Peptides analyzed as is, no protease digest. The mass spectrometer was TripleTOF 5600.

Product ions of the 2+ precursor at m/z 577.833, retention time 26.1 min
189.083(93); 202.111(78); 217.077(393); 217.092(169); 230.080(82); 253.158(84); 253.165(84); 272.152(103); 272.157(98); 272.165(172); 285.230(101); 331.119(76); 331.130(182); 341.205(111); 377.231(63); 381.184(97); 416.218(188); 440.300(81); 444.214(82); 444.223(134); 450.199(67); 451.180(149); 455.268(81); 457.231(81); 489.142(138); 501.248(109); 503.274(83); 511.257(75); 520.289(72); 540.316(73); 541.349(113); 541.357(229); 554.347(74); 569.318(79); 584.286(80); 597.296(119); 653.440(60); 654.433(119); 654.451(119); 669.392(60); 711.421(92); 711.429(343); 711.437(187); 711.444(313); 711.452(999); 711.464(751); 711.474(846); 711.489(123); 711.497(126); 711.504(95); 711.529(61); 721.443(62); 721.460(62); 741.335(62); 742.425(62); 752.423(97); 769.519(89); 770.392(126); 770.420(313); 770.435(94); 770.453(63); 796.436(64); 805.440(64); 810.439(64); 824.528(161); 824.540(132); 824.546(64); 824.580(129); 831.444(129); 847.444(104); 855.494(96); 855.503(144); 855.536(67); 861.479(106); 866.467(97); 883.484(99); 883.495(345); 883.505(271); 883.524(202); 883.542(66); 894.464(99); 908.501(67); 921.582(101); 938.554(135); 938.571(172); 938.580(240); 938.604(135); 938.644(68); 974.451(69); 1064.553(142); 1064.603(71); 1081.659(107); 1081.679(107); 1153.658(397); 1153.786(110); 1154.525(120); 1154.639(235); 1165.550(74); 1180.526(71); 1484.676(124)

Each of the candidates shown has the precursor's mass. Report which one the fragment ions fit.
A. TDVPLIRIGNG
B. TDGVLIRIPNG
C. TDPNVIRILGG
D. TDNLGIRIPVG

Select D (TDNLGIRIPVG). Counting the matched b and y ions gives 3 for A, 4 for B, 5 for C and 12 for D.

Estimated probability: 99%
Fragment matches: a(2) (189.083), b(2) (217.077), y(3) (272.157), b(3) (331.130), a(4) (416.218), internal LGIR (440.300), b(4) (444.214), b(10)²⁺ (540.316), y(5) (541.349), precursor-NH3²⁺ (569.318), b(6)-NH3 (597.296), y(6) (654.433), y(7) (711.452), a(7) (742.425), b(7)-H2O (752.423), b(7) (770.420), y(8) (824.540), a(8) (855.503), b(8)-NH3 (866.467), b(8) (883.495), y(9) (938.580)